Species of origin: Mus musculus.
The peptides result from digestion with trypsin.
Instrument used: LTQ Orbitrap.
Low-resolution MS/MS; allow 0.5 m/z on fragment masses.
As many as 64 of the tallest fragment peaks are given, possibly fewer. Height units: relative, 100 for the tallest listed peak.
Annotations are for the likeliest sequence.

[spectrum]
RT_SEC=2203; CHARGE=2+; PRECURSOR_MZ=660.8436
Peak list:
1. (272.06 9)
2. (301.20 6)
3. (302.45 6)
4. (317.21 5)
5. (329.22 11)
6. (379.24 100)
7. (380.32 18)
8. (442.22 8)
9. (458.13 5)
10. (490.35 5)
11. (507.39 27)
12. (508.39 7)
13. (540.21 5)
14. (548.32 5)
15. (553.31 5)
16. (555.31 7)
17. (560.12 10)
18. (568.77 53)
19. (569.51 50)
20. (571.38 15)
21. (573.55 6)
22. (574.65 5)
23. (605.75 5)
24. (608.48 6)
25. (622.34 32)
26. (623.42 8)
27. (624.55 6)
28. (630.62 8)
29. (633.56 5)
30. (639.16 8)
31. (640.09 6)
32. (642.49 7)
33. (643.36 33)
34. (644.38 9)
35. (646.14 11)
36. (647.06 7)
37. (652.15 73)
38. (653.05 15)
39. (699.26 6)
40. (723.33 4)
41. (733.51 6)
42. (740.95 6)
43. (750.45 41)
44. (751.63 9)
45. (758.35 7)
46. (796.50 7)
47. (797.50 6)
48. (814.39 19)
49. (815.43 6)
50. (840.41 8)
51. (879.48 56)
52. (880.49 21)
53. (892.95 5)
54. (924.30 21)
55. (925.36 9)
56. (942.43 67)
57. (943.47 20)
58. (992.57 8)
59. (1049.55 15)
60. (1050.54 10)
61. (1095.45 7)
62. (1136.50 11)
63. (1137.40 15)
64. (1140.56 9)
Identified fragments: b3 = 272.06, a4 = 301.20, b4 = 329.22, y3 = 379.24, y3 M+1 = 380.32, b5 = 442.22, y4-NH3 = 490.35, y4 = 507.39, y4 M+1 = 508.39, b6-H2O = 553.31, y10++ = 568.77, b6 = 571.38, y5 = 622.34, y5 M+1 = 623.42, precursor-H2O++ = 652.15, b7 = 699.26, y6 = 750.45, y6 M+1 = 751.63, b8-H2O = 796.50, b8 = 814.39, b8 M+1 = 815.43, y7 = 879.48, y7 M+1 = 880.49, b9 = 942.43, b9 M+1 = 943.47, y8 = 992.57, y9 = 1049.55, y9 M+1 = 1050.54, y10 = 1136.50, b11 = 1140.56
Hits: {"AISGLEQDQPTR[Label:13C(6)]": "very strong"}
Elemental formula: C48[13C]6H91N17O21; Error: -3.8 ppm; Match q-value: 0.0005; Source protein: Zinc finger protein ZPR1 (Zpr1, Q62384); Location: 153-164; Organism: Mus musculus; Order taken from the database: A1-I2, P10-T11